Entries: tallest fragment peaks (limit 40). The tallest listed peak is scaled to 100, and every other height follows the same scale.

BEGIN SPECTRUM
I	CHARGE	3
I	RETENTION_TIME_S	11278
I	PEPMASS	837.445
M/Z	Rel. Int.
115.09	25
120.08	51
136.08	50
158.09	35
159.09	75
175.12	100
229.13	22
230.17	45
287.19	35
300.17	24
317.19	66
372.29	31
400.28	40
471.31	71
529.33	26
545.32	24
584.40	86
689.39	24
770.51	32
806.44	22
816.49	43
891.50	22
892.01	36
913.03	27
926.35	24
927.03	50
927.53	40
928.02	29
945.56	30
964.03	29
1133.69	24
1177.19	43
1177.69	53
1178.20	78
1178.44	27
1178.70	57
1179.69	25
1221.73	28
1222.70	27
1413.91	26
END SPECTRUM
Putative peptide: [TMT6plex]-GLAIWEAYREFESAIVEAAR
Est. probability: 0.99
Other candidates: none found
Mods: a TMT 6/10/11-plex tag on the N-terminus | Molecular formula: C112[13C]4H177N28[15N]O33 | Intensity explained: 65% | Bond coverage: 15 of 19 | Protein: Spliceosome associated factor 3, U4/U6 recycling protein (Sart3, Q9JLI8) | Taxon: Mus musculus | Observed mass: 2509.313 Da | Stretches of unproven order: A7-Y8, E10-F11, V16-E17
Fragment matches: 175.12 = y1; 317.19 = y3; 545.32 = y5; 816.49 = y8; 945.56 = y9; 1221.73 = y11; 689.39 = y12^2; 806.44 = y14^2; 964.03 = y16^2; 287.19 = b1; 400.28 = b2; 471.31 = b3; 584.40 = b4; 770.51 = b5; 1133.69 = b8; 891.50 = b13^2; 927.03 = b14^2; 158.09 = y1-NH3; 229.13 = y2-NH3; 300.17 = y3-NH3; 372.29 = a2; 120.08 = imm(F); 136.08 = imm(Y); 159.09 = imm(W); 1222.70 = y11 iso1

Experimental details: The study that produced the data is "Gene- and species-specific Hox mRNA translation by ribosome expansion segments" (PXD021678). Sample source (organism): Mus musculus. Conditions of this sample: strain: FVB; material: embryo lysate; time: embryonic day 11.5; extract: 4xS1m aptamer RNA pulldown, RNase A eluate. The proteins were cleaved with trypsin. Setup: LTQ Orbitrap Elite, HCD. Fragment tolerance: 0.5 m/z.